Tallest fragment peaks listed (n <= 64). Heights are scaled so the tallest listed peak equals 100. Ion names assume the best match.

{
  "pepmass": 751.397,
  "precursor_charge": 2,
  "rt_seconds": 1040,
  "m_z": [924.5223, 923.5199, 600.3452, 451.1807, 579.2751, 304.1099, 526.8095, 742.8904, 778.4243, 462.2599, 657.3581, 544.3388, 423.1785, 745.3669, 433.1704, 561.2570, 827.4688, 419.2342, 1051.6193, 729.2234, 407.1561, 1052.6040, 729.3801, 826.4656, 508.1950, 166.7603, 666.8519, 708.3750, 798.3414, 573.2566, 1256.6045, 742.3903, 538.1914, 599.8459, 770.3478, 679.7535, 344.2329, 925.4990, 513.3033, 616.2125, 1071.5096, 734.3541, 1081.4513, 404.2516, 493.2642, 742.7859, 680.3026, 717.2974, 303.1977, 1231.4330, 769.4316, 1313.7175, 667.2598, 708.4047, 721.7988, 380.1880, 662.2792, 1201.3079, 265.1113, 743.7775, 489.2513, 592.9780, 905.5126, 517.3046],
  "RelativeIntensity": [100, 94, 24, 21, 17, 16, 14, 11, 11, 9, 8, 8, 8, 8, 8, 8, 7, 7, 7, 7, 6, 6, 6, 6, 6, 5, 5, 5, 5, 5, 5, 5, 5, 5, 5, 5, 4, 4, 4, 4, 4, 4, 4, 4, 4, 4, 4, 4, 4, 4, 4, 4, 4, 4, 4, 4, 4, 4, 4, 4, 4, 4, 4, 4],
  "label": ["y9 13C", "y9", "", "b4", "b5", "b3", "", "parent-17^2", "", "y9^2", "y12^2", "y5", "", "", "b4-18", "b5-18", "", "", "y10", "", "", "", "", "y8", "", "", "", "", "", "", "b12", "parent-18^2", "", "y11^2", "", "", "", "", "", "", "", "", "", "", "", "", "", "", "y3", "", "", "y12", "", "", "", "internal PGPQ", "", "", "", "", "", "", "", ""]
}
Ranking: {"STDFKPGPQLQGVK": "very high, 99%"}
Modifications: none
Elemental formula: C67H108N18O21
Explained intensity: 57%
Bond coverage: 8 of 13
Precursor neutral mass: 1500.779 Da
Order taken from the database: S1-T2, G7-Q9, L10-Q11, V13-K14

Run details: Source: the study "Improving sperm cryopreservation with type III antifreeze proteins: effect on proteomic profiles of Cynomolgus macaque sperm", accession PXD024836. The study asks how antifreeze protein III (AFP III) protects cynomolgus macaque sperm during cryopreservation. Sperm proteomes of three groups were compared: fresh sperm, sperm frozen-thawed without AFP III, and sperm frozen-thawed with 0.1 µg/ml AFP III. Sample details: organism: Macaca fascicularis; material: sperm. Protease used: trypsin. Mass spectrometer: timsTOF Pro.